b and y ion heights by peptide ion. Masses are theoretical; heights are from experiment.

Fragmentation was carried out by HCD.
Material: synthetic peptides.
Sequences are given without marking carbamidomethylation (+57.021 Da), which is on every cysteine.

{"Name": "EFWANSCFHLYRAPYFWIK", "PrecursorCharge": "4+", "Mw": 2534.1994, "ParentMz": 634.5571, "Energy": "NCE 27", "peaks": [[147.113,875,"y1"],[260.197,362,"y2"],[277.118,630,"b2"],[600.973,361,"y13(3+)"],[622.335,768,"y9(2+)"],[629.984,3044,"y14(3+)"],[667.998,6230,"y15(3+)"],[678.877,779,"y10(2+)"],[691.677,10000,"y16(3+)"],[747.406,948,"y11(2+)"],[753.703,4502,"y17(3+)"],[820.940,1168,"y12(2+)"],[853.461,284,"y6"],[900.956,916,"y13(2+)"],[944.472,1825,"y14(2+)"],[1001.493,1909,"y15(2+)"],[1037.012,1255,"y16(2+)"]]}

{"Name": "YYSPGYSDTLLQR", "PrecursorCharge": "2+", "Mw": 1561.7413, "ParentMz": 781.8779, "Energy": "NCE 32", "peaks": [[175.119,1155,"y1"],[303.178,1010,"y2"],[327.134,4458,"b2"],[414.166,1512,"b3"],[416.262,1154,"y3"],[498.261,175,"y8(2+)"],[511.219,71,"b4"],[529.346,887,"y4"],[568.240,129,"b5"],[575.299,9385,"y10(2+)"],[618.815,2311,"y11(2+)"],[630.393,4016,"y5"],[745.420,2065,"y6"],[832.452,6763,"y7"],[995.516,3591,"y8"],[1052.537,6226,"y9"],[1149.590,10000,"y10"],[1236.622,4656,"y11"],[1399.685,281,"y12"]]}

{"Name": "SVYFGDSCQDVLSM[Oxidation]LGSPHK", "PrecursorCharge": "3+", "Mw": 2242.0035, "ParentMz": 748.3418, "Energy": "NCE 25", "peaks": [[147.113,456,"y1"],[187.108,3738,"b2"],[263.143,176,"y5(2+)"],[350.171,3357,"b3"],[381.224,1138,"y3"],[436.718,276,"y8(2+)"],[468.257,761,"y4"],[493.260,244,"y9(2+)"],[497.239,445,"b4"],[525.278,1251,"y5"],[554.261,186,"b5"],[638.362,522,"y6"],[744.353,576,"y13(2+)"],[785.397,421,"y7"],[787.869,2184,"y14(2+)"],[845.382,1434,"y15(2+)"],[872.429,1362,"y8"],[873.893,10000,"y16(2+)"],[947.427,6348,"y17(2+)"],[985.514,1124,"y9"],[1028.959,6406,"y18(2+)"],[1199.609,308,"y11"]]}

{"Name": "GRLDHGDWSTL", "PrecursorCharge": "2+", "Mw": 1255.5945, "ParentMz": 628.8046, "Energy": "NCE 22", "peaks": [[132.102,367,"y1"],[233.150,2773,"y2"],[320.182,1083,"y3"],[376.178,1205,"b7(2+)"],[442.241,1528,"b4"],[469.217,5015,"b8(2+)"],[506.261,1035,"y4"],[512.733,7505,"b9(2+)"],[563.257,10000,"b10(2+)"],[579.300,2903,"b5"],[636.321,439,"b6"],[751.348,3787,"b7"],[815.368,840,"y7"],[937.427,3223,"b8"],[1024.459,2585,"b9"],[1125.507,474,"b10"]]}

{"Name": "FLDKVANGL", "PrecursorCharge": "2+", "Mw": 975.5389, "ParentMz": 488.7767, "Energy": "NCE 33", "peaks": [[132.102,3831,"y1"],[189.123,3792,"y2"],[261.160,3167,"b2"],[303.166,604,"y3"],[374.203,312,"y4"],[376.187,1077,"b3"],[415.243,351,"y8(2+)"],[473.272,665,"y5"],[504.282,725,"b4"],[601.367,1190,"y6"],[603.350,1769,"b5"],[674.387,1844,"b6"],[716.394,10000,"y7"],[788.430,569,"b7"],[829.478,3181,"y8"],[845.452,1142,"b8"]]}